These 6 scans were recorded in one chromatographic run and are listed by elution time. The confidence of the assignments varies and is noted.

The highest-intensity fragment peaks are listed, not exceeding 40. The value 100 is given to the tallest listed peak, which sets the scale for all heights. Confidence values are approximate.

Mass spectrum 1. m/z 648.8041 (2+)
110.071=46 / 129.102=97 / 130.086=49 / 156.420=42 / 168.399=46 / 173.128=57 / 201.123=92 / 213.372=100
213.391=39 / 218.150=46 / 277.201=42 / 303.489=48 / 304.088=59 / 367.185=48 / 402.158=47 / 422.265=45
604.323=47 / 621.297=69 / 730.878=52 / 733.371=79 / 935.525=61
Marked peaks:
218.150 → y2
604.323 → y6
733.371 → y7
367.185 → y7 2+
201.123 → b2
129.102 → y1-H2O
130.086 → y1-NH3
173.128 → a2
Top hit: LSDTM[Oxidation]EEGTVAK
Certainty: fairly confident
Modified residues: oxidation on M5
Elemental formula: C52H89N13O23S
Neutral mass: 1295.594 Da

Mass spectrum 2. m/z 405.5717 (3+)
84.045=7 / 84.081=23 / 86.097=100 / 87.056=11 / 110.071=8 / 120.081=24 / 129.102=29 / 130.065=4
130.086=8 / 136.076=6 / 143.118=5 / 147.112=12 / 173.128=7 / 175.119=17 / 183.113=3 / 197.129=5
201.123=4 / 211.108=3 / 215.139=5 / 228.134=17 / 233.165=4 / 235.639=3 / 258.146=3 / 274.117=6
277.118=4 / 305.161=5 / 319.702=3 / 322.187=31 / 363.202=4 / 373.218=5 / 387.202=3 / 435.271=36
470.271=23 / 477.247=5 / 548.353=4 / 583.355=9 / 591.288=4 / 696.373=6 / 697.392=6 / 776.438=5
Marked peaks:
175.119 → y1
322.187 → y2
435.271 → y3
548.353 → y4
776.438 → y6
305.161 → y2-NH3
87.056 → a1
197.129 → PV internal
228.134 → NL internal
470.271 → KNNL internal
84.081 → K-NH3 immonium
86.097 → L/I immonium
120.081 → F immonium
Top hit: NPVKNNLIFR
Certainty: fairly confident
Modified residues: none
Elemental formula: C55H91N17O14
Neutral mass: 1213.693 Da

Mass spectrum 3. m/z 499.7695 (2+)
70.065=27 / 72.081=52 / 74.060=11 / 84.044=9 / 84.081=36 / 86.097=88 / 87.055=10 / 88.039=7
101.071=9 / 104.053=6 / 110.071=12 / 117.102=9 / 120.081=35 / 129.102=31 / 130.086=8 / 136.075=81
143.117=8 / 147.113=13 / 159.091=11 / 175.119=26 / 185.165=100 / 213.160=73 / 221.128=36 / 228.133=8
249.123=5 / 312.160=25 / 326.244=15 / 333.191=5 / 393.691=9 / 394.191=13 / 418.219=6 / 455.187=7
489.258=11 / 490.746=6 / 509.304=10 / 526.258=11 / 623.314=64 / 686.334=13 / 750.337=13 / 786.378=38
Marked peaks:
175.119 → y1
526.258 → y4
623.314 → y5
312.160 → y5 2+
786.378 → y6
393.691 → y6 2+
213.160 → b2
185.165 → a2
70.065 → P immonium
72.081 → V immonium
74.060 → T immonium
86.097 → L/I immonium
136.075 → Y immonium
Top hit: VIYPSYTR
Certainty: leaning
Neutral mass: 997.524 Da

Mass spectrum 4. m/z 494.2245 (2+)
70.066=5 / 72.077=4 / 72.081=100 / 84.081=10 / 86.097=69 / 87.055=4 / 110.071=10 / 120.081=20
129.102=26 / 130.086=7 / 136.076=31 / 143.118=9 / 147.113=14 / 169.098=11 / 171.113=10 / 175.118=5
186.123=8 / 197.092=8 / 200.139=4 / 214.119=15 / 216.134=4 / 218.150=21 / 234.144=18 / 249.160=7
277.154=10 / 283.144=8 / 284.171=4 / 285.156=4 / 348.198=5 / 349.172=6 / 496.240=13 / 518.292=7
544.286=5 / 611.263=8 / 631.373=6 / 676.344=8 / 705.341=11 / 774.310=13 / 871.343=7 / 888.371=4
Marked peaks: none made
Top hit: none found
Neutral mass: 986.434 Da

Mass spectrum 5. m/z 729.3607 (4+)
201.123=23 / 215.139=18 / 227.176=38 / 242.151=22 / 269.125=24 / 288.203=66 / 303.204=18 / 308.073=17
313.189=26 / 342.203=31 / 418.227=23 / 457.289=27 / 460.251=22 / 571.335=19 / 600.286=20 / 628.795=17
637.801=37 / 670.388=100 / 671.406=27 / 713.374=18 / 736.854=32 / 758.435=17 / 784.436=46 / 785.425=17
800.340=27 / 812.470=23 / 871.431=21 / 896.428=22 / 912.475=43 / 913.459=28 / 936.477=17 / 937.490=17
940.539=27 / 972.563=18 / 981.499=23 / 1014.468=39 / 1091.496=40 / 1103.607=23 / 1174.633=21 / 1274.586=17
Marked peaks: none made
Top hit: unknown
Neutral mass: 2913.414 Da

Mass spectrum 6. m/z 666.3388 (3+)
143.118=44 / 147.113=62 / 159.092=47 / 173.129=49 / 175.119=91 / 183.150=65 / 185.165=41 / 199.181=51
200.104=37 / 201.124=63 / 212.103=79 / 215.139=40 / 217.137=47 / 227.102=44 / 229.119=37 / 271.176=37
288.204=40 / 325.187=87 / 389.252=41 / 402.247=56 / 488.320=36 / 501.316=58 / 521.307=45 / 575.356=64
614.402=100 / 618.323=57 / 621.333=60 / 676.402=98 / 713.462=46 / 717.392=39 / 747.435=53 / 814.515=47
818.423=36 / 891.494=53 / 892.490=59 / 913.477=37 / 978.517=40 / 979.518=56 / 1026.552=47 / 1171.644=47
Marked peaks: none made
Top hit: none found
Neutral mass: 1995.995 Da
Several fragments fit a peptide of similar m/z: AAGVNITSGGGMSGSATSVTIR, charge 3, m/z 665.34; its peaks: y1 175.119, b3 200.104, y2 288.204, y3 389.252, y4 488.320, y6 676.402, y7 747.435, y9 891.494, y10 978.517

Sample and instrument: The biological material was derived from Maribacter sp. MAR_2009_72. Sample conditions: strain: MAR_2009_72 (DSM 29384); material: cells; medium: HaHa_100V with 0.3 g/L casamino acids; treatment: galactose; dose: 2 g/L; time: harvest at OD600 0.25. Enzyme used for proteolysis: trypsin. Mass spectrometer Q Exactive HF, fragmentation HCD.